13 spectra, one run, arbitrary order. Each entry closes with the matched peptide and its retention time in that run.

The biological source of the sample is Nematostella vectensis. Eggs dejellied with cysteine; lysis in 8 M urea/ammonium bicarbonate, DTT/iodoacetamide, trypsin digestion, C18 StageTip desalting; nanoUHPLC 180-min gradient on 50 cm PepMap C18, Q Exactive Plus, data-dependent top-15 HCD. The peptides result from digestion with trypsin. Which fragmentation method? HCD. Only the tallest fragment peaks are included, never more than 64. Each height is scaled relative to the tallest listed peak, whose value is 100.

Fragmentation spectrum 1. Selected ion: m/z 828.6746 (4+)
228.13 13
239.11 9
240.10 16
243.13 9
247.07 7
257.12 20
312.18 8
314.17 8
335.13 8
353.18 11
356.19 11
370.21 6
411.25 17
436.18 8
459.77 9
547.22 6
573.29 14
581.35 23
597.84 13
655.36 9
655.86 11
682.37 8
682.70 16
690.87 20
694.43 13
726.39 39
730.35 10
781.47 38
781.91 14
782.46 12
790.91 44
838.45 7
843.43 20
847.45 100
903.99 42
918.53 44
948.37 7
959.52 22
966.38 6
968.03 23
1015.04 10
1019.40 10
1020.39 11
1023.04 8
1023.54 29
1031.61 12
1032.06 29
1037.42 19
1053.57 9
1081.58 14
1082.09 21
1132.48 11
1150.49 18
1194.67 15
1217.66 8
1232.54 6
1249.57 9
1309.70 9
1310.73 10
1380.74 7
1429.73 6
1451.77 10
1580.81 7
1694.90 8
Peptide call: GNYTEQDASALVQQILEAADYLHSLGIVHR
Reliability: confident, 99%
Assigned peaks: 228.13 internal VQ, 243.13 internal LE, 257.12 internal QQ, 312.18 y2, 314.17 internal LEA, 335.13 b3, 356.19 internal VQQ, 370.21 internal QQI, 411.25 y3, 436.18 b4, 459.77 y8++, 547.22 b5-H2O, 581.35 y5, 597.84 y10++, 655.36 y11++, 655.86 y11++ isotope, 690.87 y12++, 694.43 y6, 726.39 y13++, 781.47 y7, 781.91 y14-H2O++, 790.91 y14++, 838.45 y15-H2O++, 847.45 y15++, 903.99 y16++, 918.53 y8, 948.37 b9-H2O, 966.38 b9, 968.03 y17++, 1019.40 b10-H2O, 1020.39 b10-NH3, 1023.04 y18-H2O++, 1023.54 y18-NH3++, 1031.61 y9, 1032.06 y18++, 1037.42 b10, 1132.48 b11-H2O, 1150.49 b11, 1194.67 y10, 1232.54 b12-NH3, 1249.57 b12, 1309.70 y11, 1380.74 y12, 1429.73 y26-H2O++, 1451.77 y13, 1580.81 y14
RT: 156.8 min

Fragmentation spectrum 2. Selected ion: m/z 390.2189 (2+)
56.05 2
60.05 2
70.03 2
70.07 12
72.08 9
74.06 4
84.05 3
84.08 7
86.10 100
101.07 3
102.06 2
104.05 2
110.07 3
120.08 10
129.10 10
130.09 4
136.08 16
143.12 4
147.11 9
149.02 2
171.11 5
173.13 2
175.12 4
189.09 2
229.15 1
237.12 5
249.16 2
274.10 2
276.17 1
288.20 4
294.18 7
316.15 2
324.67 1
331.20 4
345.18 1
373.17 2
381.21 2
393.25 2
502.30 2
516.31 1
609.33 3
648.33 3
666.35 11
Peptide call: LGTDVFK
Reliability: confident, 98%
Assigned peaks: 72.08 imm. V, 74.06 imm. T, 84.08 imm. K-NH3, 86.10 imm. L/I, 120.08 imm. F, 129.10 y1-H2O, 130.09 y1-NH3, 143.12 a2, 147.11 y1, 171.11 b2, 274.10 internal GTD, 276.17 y2-H2O, 294.18 y2, 316.15 internal TDV, 324.67 y6-H2O++, 373.17 internal GTDV, 381.21 precursor-H2O++, 393.25 y3, 609.33 y5, 648.33 y6-H2O, 666.35 y6
RT: 60.9 min

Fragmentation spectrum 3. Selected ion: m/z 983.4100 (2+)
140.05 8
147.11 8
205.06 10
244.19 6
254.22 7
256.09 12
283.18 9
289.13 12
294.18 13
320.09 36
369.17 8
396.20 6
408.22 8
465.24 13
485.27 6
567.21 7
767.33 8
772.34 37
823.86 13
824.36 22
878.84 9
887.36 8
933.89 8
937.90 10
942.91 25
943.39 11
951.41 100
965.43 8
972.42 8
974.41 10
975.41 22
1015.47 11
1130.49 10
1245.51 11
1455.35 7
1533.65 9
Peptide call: M[Oxidation]GDLC[Carbamidomethyl]KDDKDC[Carbamidomethyl]FGNFK
Reliability: confident, 99%
Assigned peaks: 147.11 y1, 205.06 b2, 256.09 b3-CH4SO, 294.18 y2, 320.09 b3, 369.17 b4-CH4SO, 408.22 y3, 465.24 y4, 767.33 y12++, 772.34 y6, 823.86 y13++, 824.36 y13++ isotope, 887.36 y7, 951.41 precursor-CH4SO++, 974.41 precursor-H2O++, 1015.47 y8, 1130.49 y9, 1245.51 y10, 1533.65 y12
RT: 54.2 min

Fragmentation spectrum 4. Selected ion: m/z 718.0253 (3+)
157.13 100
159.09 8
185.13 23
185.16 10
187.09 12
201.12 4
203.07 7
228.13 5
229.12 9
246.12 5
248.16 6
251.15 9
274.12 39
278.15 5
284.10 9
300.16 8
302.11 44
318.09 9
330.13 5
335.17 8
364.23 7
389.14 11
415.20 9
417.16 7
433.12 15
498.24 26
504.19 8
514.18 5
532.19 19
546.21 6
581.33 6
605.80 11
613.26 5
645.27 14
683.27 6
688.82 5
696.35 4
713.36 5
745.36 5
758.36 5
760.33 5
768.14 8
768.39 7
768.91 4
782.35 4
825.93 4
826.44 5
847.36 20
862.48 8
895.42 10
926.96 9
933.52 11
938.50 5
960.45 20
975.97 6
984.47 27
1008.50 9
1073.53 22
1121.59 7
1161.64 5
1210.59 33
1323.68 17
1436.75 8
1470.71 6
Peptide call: AIDSDDVIIHLISFDYGMK
Reliability: confident, 99%
Assigned peaks: 157.13 a2, 185.13 b2, 201.12 internal IS, 203.07 internal DS, 229.12 internal ID, 251.15 internal IH, 278.15 y2, 300.16 b3, 318.09 internal DSD, 330.13 internal DDV, 335.17 y3, 364.23 internal IIH, 417.16 internal SDDV, 433.12 internal DSDD, 498.24 y4, 605.80 y10++, 613.26 y5, 825.93 y14++, 847.36 y7, 926.96 y16++, 960.45 y8, 975.97 y17-NH3++, 984.47 y17++, 1073.53 y9, 1210.59 y10, 1323.68 y11, 1436.75 y12
Probably co-isolated: DWIVPADFDHVGAEVTHLINEADVNKDGYLTK [z=5] - 248.16 y2, 302.11 b2, 415.20 b3, 581.33 y5, 696.35 y6, 938.50 y8
RT: 135.8 min

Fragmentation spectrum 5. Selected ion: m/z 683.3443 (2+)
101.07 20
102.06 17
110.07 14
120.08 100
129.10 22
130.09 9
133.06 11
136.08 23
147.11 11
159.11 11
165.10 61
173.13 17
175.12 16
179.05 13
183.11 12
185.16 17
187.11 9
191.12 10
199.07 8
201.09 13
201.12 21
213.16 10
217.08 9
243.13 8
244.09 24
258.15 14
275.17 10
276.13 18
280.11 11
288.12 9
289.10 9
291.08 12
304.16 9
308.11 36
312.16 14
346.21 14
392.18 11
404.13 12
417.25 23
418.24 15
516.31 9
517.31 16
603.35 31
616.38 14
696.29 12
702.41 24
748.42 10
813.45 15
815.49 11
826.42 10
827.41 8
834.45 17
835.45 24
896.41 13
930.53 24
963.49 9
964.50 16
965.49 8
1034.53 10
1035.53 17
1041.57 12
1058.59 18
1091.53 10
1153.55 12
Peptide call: FC[Carbamidomethyl]QDLVSVAAQK
Reliability: confident, 99%
Assigned peaks: 101.07 imm. Q, 120.08 imm. F, 129.10 y1-H2O, 130.09 y1-NH3, 147.11 y1, 258.15 y2-NH3, 275.17 y2, 280.11 a2, 308.11 b2, 346.21 y3, 404.13 internal C[Carbamidomethyl]QD, 417.25 y4, 516.31 y5, 603.35 y6, 702.41 y7, 815.49 y8, 930.53 y9, 1058.59 y10, 1091.53 b10
RT: 72.7 min

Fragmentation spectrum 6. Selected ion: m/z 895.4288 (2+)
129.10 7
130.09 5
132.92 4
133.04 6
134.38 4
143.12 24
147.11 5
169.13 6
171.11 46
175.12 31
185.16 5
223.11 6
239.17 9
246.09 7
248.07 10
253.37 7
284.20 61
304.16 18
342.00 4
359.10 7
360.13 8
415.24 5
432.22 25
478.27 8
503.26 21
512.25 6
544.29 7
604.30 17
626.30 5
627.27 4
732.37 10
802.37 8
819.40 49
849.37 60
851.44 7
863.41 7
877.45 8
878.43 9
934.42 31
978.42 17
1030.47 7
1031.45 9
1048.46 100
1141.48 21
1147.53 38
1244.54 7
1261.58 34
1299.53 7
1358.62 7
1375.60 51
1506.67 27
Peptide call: AVIMNNVNDSQTAQER
Reliability: confident, 99%
Assigned peaks: 143.12 a2, 171.11 b2, 175.12 y1, 246.09 internal MN, 284.20 b3, 304.16 y2, 360.13 internal MNN, 415.24 b4, 432.22 y3, 503.26 y4, 512.25 b5-NH3, 604.30 y5, 626.30 b6-NH3, 732.37 y6, 802.37 y7-NH3, 819.40 y7, 934.42 y8, 1030.47 y9-H2O, 1031.45 y9-NH3, 1048.46 y9, 1147.53 y10, 1244.54 y11-NH3, 1261.58 y11, 1375.60 y12, 1506.67 y13
RT: 53.5 min

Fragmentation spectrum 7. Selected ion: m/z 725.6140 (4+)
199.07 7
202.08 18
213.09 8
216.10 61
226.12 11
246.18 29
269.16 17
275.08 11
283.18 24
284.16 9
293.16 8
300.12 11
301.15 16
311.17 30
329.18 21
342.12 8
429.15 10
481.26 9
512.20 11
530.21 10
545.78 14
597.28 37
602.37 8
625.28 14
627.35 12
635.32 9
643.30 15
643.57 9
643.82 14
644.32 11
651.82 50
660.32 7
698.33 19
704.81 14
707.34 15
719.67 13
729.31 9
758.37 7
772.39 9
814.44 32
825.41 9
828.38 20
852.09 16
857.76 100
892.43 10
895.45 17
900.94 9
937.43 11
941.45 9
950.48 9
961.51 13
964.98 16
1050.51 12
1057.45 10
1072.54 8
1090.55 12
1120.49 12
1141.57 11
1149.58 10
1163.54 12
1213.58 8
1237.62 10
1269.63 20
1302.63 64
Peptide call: NTLPSDETIKQELQPDEFPDRAEVK
Reliability: confident, 99%
Assigned peaks: 199.07 b2-NH3, 213.09 internal PD, 216.10 b2, 226.12 internal QP, 246.18 y2, 300.12 internal PSD, 311.17 b3-H2O, 329.18 b3, 481.26 y8++, 530.21 internal PSDET, 545.78 y9++, 602.37 y5, 643.30 internal PSDETI, 643.57 y22++++, 643.82 y22++++ isotope, 651.82 y11++, 707.34 y12-NH3++, 772.39 y13++, 814.44 y7, 825.41 y21+++, 857.76 y22+++, 892.43 y15-NH3++, 895.45 y23+++, 900.94 y15++, 961.51 y8, 964.98 y16++, 1072.54 y9-H2O, 1090.55 y9, 1302.63 y11
RT: 83.2 min

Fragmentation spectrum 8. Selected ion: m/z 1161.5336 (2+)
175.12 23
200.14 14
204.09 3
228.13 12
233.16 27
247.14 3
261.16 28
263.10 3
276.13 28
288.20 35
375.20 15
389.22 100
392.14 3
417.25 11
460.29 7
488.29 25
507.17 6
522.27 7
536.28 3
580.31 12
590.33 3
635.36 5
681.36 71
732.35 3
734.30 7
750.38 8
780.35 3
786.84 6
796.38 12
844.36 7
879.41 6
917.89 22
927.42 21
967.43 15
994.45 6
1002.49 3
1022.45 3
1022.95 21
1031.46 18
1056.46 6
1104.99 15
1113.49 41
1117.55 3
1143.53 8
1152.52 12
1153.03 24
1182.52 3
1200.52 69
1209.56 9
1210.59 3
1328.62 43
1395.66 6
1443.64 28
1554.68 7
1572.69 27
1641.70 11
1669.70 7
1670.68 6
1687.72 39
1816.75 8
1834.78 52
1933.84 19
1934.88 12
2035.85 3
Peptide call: IFQVFDEDKSGEMDTYELR
Reliability: confident, 99%
Assigned peaks: 175.12 y1, 200.14 internal QV-CO, 228.13 internal QV, 233.16 a2, 247.14 internal VF, 261.16 b2, 263.10 internal FD, 276.13 internal FQ, 288.20 y2, 375.20 internal FQV, 389.22 b3, 392.14 internal FDE, 417.25 y3, 460.29 a4, 488.29 b4, 507.17 internal FDED, 522.27 internal FQVF, 580.31 y4, 635.36 b5, 681.36 y5, 750.38 b6, 786.84 y13++, 796.38 y6, 844.36 y14++, 879.41 b7, 917.89 y15++, 927.42 y7, 967.43 y16++, 994.45 b8, 1022.45 y17-H2O++, 1022.95 y17-NH3++, 1031.46 y17++, 1056.46 y8, 1104.99 y18++, 1113.49 y9, 1152.52 precursor-H2O++, 1153.03 precursor-NH3++, 1182.52 y10-H2O, 1200.52 y10, 1209.56 b10, 1328.62 y11, 1395.66 b12, 1443.64 y12, 1554.68 y13-H2O, 1572.69 y13, 1641.70 b14, 1669.70 y14-H2O, 1670.68 y14-NH3, 1687.72 y14, 1816.75 y15-H2O, 1834.78 y15, 1933.84 y16
RT: 99.9 min

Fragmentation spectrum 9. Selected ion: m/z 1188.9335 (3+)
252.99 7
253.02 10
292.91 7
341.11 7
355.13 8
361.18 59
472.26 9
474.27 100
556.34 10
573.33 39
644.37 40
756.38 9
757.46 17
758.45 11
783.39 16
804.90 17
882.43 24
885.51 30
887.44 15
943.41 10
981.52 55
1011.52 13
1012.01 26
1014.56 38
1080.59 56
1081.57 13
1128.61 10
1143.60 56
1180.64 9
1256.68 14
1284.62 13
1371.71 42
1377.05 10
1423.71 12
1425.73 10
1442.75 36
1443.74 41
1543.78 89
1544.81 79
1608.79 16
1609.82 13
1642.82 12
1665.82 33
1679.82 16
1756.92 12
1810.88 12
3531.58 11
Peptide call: VNSLTHMVVVVEDNAAENVTADLEEQLAVLGER
Reliability: confident, 99%
Assigned peaks: 361.18 y3, 474.27 y4, 573.33 y5, 644.37 y6, 757.46 y7, 783.39 b7, 804.90 b15++, 885.51 y8, 981.52 b9, 1011.52 b19++, 1014.56 y9, 1080.59 b10, 1143.60 y10, 1256.68 y11, 1371.71 y12, 1423.71 b13, 1425.73 y13-NH3, 1442.75 y13, 1543.78 y14, 1608.79 b15, 1679.82 b16, 1756.92 y16
RT: 158.9 min

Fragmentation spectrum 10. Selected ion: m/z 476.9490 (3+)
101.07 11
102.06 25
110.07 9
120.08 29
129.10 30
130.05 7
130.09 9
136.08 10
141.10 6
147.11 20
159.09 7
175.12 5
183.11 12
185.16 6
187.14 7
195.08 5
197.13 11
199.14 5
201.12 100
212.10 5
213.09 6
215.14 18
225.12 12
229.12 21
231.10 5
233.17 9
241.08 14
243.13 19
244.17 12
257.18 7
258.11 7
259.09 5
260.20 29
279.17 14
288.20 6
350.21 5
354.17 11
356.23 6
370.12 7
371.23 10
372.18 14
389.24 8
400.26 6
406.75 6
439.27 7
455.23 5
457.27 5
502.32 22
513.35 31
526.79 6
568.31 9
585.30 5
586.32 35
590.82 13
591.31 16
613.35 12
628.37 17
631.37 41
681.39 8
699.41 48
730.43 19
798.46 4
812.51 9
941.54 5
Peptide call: KNLTELVELELK
Reliability: confident, 99%
Assigned peaks: 102.06 imm. E, 129.10 y1-H2O, 130.09 y1-NH3, 147.11 y1, 260.20 y2, 354.17 internal ELE-H2O, 356.23 b3, 371.23 y3-H2O, 372.18 internal ELE, 389.24 y3, 439.27 b4-H2O, 457.27 b4, 502.32 y4, 568.31 b5-H2O, 586.32 b5, 613.35 y5-H2O, 631.37 y5, 681.39 b6-H2O, 699.41 b6, 730.43 y6
RT: 94.0 min

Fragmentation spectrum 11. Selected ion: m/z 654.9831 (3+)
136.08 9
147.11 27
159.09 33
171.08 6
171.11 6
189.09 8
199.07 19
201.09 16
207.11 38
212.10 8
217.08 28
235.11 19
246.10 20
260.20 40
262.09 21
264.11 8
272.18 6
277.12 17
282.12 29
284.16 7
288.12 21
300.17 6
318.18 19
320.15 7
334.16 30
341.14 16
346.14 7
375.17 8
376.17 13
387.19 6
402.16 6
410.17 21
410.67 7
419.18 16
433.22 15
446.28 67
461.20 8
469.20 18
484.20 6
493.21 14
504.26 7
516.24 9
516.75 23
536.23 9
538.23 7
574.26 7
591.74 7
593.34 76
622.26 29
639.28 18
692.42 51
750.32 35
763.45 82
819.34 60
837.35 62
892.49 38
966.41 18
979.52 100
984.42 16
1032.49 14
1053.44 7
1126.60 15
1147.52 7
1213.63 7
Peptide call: GSHPNEQSFSEAVFWLK
Reliability: confident, 99%
Assigned peaks: 147.11 y1, 159.09 imm. W, 171.11 internal AV, 189.09 internal SE-CO, 199.07 internal SE-H2O, 201.09 internal EA, 207.11 internal SF-CO, 212.10 internal PN, 217.08 internal SE, 235.11 internal SF, 260.20 y2, 264.11 b3-H2O, 272.18 internal WL-CO, 282.12 b3, 288.12 internal SEA, 300.17 internal WL, 318.18 internal AVF, 334.16 internal FW, 341.14 internal PNE, 387.19 internal SEAV, 410.17 b8-H2O++, 410.67 b8-NH3++, 419.18 b8++, 433.22 internal VFW, 446.28 y3, 469.20 internal PNEQ, 484.20 b9-NH3++, 493.21 b5, 504.26 internal AVFW, 536.23 b10++, 591.74 b11-H2O++, 593.34 y4, 622.26 b6, 692.42 y5, 750.32 b7, 763.45 y6, 819.34 b8-H2O, 837.35 b8, 892.49 y7, 966.41 b9-H2O, 979.52 y8, 984.42 b9, 1053.44 b10-H2O, 1126.60 y9, 1213.63 y10
RT: 99.8 min

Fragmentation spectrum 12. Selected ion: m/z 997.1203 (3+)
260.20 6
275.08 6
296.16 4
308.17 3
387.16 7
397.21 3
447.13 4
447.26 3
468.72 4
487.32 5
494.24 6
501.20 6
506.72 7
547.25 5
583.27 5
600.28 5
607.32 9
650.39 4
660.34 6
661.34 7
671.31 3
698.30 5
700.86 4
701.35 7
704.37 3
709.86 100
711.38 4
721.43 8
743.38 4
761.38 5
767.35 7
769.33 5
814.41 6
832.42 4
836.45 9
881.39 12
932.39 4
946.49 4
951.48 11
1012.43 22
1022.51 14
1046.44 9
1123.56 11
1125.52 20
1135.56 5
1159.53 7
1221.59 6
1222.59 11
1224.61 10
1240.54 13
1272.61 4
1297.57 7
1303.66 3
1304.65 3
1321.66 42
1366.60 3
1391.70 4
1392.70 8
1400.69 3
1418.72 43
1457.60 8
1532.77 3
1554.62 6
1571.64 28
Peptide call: GLHGELC[Carbamidomethyl]NMIDGC[Carbamidomethyl]NPPTTADDAYNLIK
Reliability: confident, 99%
Assigned peaks: 260.20 y2, 275.08 internal C[Carbamidomethyl]N, 296.16 internal PPT, 308.17 b3, 397.21 internal PPTT, 447.13 internal DGC[Carbamidomethyl]N, 487.32 y4, 494.24 b5, 506.72 b9++, 583.27 internal PPTTAD, 607.32 b6, 650.39 y5, 661.34 y12++, 700.86 y13-H2O++, 701.35 y13-NH3++, 709.86 y13++, 721.43 y6, 767.35 b7, 836.45 y7, 881.39 b8, 951.48 y8, 1012.43 b9, 1022.51 y9, 1123.56 y10, 1125.52 b10, 1224.61 y11, 1240.54 b11, 1297.57 b12, 1303.66 y12-H2O, 1304.65 y12-NH3, 1321.66 y12, 1400.69 y13-H2O, 1418.72 y13, 1457.60 b13, 1532.77 y14, 1554.62 b14-NH3, 1571.64 b14
RT: 104.7 min

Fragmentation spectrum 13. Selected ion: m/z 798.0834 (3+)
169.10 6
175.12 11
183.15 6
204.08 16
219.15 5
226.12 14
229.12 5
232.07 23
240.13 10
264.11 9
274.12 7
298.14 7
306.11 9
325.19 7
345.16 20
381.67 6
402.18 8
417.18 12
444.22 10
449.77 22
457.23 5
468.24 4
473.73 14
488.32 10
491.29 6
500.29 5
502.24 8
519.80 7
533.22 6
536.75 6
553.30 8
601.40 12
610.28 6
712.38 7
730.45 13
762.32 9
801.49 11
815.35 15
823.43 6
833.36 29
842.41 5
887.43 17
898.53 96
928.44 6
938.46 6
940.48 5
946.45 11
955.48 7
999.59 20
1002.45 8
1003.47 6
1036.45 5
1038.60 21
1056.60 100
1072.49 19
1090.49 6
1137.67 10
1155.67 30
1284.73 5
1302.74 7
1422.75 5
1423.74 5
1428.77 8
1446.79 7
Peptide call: C[Carbamidomethyl]ALGMTAGAIGSFVGTPAEISLIR
Reliability: confident, 99%
Assigned peaks: 169.10 internal PA, 175.12 y1, 204.08 a2, 232.07 b2, 298.14 internal PAE, 345.16 b3, 402.18 b4, 449.77 y8++, 488.32 y4, 491.29 y9-H2O++, 500.29 y9++, 519.80 y10-H2O++, 533.22 b5, 601.40 y5, 730.45 y6, 762.32 b8, 801.49 y7, 815.35 b9-H2O, 833.36 b9, 898.53 y8, 928.44 b10-H2O, 946.45 b10, 999.59 y9, 1003.47 b11, 1038.60 y10-H2O, 1056.60 y10, 1072.49 b12-H2O, 1090.49 b12, 1137.67 y11-H2O, 1155.67 y11, 1284.73 y12-H2O, 1302.74 y12, 1428.77 y14-H2O, 1446.79 y14
RT: 132.0 min